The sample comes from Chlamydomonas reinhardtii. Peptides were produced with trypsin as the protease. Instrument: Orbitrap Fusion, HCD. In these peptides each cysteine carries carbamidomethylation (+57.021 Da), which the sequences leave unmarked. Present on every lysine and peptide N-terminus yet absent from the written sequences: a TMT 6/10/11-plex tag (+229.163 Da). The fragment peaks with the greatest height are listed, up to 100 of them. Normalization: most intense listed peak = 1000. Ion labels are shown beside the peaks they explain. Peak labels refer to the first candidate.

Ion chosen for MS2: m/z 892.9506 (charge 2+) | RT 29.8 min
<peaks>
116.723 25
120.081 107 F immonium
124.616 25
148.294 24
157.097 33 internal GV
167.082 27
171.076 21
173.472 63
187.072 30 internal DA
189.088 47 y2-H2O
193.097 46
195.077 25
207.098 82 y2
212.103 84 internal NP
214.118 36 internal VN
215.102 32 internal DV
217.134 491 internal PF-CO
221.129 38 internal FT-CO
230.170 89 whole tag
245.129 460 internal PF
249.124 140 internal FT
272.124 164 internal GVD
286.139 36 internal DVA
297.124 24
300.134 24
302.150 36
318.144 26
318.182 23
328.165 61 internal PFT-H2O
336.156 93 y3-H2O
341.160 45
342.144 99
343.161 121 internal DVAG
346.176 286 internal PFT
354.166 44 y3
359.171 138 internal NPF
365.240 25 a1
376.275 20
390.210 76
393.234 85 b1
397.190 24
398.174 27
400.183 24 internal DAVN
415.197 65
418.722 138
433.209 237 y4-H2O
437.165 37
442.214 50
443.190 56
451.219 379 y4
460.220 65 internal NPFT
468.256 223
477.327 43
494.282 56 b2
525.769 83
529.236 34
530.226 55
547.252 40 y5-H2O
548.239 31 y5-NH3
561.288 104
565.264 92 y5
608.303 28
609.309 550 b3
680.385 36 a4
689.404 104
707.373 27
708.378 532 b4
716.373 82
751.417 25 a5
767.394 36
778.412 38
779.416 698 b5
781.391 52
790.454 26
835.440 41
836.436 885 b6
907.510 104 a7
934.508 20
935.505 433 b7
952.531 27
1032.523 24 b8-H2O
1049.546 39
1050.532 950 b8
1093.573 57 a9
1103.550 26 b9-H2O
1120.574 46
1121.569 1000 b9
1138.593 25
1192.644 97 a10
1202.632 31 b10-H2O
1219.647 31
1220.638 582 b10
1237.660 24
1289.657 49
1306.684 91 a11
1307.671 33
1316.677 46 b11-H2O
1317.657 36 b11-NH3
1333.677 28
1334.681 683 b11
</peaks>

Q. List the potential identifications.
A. YTDVAGVDAVNPFTS (confidence 0.99)

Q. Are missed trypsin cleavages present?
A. No missed sites.

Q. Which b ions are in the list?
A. b1, b2, b3, b4, b5, b6, b7, b8, b9, b10 and b11.

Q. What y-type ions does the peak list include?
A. y2, y3, y4 and y5.